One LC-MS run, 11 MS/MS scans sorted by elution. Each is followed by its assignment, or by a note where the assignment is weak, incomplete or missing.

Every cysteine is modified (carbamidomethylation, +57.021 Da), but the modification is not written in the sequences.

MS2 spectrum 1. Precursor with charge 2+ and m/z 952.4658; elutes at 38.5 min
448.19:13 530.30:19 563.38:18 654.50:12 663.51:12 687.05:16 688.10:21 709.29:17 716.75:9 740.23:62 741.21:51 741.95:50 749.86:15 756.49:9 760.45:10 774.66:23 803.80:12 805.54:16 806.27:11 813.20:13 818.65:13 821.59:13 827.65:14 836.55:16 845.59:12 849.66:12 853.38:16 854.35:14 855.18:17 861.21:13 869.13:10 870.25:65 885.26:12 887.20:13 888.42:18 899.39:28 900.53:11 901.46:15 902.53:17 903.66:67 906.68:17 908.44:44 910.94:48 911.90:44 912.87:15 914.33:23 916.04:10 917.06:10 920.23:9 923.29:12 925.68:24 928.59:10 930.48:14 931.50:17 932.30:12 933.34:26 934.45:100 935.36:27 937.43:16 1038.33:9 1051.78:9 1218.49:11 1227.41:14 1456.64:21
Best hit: IQDDSLTGHTSSVDISTK
Est. probability: 0.65
Peak assignments:
  448.19 y4
  563.38 y5
  756.49 b7-17
  774.66 y15^2
  836.55 y8
  937.43 y9
  1456.64 b14

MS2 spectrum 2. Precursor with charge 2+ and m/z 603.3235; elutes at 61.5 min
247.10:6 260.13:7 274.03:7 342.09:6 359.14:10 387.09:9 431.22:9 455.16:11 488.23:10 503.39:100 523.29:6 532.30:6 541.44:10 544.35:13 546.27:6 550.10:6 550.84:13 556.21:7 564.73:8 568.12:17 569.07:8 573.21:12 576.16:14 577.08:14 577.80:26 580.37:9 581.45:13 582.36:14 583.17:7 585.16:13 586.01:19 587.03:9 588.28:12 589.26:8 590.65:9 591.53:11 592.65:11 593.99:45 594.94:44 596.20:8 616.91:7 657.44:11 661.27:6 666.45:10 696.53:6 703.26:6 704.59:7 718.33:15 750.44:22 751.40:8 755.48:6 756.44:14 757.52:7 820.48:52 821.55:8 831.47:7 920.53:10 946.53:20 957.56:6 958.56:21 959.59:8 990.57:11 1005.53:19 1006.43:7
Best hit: unknown

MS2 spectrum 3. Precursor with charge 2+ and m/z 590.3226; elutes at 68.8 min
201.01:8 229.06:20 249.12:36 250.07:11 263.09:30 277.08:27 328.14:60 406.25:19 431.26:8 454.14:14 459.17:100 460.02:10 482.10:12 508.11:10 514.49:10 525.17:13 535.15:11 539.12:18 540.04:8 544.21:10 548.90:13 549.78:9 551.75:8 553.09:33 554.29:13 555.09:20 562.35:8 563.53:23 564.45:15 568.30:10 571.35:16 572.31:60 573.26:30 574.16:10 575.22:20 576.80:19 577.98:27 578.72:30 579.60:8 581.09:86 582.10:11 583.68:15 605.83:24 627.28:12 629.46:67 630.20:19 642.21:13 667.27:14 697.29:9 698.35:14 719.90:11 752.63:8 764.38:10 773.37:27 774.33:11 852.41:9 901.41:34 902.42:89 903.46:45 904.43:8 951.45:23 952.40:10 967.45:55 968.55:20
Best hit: IVDWLASTFK
Est. probability: 0.30
Peak assignments:
  277.08 y2-17 or y5^2
  328.14 b3
  482.10 y4
  553.09 y5
  581.09 precursor-18^2
  627.28 b5
  698.35 b6
  852.41 y7
  967.45 y8
  968.55 y8 iso1

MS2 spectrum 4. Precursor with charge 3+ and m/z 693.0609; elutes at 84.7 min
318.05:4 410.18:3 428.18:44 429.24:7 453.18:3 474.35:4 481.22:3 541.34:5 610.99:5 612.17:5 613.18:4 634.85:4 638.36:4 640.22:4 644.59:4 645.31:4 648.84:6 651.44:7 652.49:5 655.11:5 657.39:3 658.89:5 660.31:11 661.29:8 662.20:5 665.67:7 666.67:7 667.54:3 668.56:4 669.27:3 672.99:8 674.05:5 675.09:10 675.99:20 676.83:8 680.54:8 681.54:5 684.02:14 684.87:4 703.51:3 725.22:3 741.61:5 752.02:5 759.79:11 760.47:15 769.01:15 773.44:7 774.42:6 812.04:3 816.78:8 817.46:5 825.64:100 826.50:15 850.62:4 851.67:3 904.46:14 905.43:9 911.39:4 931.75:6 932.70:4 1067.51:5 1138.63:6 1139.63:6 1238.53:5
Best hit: LVIDHLAQEFGLSLLPPSK
Est. probability: 0.70
Peak assignments:
  428.18 y4
  429.24 y4 iso1
  541.34 y5
  660.31 b12-17^2 or b12-18^2
  759.79 b14-18^2
  769.01 b14^2
  825.64 b15^2

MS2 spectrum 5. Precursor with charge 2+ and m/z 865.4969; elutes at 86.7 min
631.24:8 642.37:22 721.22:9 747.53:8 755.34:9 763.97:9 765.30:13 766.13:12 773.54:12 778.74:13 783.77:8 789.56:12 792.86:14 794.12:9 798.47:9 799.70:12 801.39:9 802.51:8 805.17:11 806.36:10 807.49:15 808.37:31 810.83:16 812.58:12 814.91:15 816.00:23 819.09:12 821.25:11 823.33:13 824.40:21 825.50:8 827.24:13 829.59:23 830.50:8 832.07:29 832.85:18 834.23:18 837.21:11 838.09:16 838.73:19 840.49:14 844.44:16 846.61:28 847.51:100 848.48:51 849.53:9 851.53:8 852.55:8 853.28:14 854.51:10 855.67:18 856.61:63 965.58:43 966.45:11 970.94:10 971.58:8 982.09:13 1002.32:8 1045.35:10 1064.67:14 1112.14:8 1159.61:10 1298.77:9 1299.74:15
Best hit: QFGVSFVPLLPGLVEK
Est. probability: 0.60
Peak assignments:
  642.37 y6
  747.53 b7-18
  755.34 y7
  765.30 b7
  844.44 b8-18
  851.53 y8-17
  856.61 precursor-18^2
  965.58 y9
  966.45 y9 iso1
  1064.67 y10
  1298.77 y12

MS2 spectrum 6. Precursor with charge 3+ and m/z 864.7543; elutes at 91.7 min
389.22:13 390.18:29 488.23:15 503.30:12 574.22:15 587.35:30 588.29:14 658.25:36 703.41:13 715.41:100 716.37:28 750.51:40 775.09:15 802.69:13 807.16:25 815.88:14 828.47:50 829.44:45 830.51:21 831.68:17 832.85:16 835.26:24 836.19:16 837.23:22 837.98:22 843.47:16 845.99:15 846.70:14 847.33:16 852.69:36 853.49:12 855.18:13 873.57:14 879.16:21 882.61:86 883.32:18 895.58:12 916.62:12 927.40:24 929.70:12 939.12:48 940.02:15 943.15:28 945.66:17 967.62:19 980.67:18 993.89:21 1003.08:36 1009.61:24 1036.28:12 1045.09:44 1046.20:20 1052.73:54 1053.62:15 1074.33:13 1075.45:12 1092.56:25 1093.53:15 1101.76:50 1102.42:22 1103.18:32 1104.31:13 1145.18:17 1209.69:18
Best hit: no peptide assigned

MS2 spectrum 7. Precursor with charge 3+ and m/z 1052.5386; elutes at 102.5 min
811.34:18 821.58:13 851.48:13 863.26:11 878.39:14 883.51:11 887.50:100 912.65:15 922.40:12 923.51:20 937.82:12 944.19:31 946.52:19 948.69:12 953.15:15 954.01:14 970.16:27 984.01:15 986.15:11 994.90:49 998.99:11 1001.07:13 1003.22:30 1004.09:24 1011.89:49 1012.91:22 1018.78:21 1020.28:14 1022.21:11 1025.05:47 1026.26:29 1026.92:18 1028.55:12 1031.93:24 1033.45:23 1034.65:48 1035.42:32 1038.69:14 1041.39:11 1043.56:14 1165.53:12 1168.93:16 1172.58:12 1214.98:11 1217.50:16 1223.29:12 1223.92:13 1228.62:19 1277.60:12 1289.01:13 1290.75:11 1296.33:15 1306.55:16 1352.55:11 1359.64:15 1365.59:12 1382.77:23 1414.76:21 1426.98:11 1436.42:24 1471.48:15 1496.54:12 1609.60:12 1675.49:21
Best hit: none found

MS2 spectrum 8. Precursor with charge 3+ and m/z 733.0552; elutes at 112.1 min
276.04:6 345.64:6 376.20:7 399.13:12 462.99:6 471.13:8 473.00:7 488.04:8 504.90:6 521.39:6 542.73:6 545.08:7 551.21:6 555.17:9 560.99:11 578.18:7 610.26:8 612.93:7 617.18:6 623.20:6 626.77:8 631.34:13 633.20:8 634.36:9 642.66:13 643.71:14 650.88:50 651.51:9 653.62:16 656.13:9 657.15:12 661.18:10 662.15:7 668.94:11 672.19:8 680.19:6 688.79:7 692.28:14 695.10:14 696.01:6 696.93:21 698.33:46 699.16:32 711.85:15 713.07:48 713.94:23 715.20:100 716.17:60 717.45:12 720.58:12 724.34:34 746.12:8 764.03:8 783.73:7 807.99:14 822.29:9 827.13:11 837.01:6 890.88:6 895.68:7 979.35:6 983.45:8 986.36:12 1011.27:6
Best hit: unassigned

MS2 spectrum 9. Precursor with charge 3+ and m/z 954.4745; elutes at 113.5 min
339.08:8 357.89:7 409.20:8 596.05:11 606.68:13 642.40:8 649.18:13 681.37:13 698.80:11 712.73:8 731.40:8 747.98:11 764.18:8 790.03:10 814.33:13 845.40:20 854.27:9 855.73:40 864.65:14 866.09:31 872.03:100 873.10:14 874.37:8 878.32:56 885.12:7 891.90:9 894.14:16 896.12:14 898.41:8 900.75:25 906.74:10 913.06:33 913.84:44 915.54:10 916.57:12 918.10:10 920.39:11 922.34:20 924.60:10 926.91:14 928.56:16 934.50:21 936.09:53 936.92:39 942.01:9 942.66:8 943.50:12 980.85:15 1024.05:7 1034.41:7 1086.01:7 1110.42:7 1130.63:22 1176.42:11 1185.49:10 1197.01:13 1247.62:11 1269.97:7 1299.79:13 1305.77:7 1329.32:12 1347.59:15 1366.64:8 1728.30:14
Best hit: unassigned

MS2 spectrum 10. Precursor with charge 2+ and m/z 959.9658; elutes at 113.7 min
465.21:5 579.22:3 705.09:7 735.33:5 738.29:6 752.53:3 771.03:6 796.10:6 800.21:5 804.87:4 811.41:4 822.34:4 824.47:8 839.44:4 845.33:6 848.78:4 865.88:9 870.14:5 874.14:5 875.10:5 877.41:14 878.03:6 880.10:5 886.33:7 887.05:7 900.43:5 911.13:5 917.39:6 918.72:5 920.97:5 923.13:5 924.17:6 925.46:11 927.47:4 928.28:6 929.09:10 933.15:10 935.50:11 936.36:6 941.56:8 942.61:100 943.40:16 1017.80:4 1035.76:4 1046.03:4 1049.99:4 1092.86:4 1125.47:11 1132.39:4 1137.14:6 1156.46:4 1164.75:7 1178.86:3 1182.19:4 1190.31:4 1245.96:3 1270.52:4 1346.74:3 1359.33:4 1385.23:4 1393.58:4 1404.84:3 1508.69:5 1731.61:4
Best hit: no confident match

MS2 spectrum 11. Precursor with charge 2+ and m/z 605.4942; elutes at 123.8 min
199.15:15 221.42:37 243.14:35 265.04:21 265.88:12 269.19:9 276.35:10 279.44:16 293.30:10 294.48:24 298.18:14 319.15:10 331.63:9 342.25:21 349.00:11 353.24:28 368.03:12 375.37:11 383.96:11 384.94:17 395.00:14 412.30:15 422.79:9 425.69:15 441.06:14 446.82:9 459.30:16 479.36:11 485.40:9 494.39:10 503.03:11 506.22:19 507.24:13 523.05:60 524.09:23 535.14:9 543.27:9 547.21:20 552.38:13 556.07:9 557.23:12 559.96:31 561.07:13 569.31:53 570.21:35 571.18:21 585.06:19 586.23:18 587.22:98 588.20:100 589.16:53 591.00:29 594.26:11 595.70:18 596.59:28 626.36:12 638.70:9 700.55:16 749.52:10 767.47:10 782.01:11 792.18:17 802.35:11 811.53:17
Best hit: not identified

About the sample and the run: Proteins were proteolysed with trypsin. The method of fragmentation was CID. Expect fragment mass errors of up to 0.5 m/z.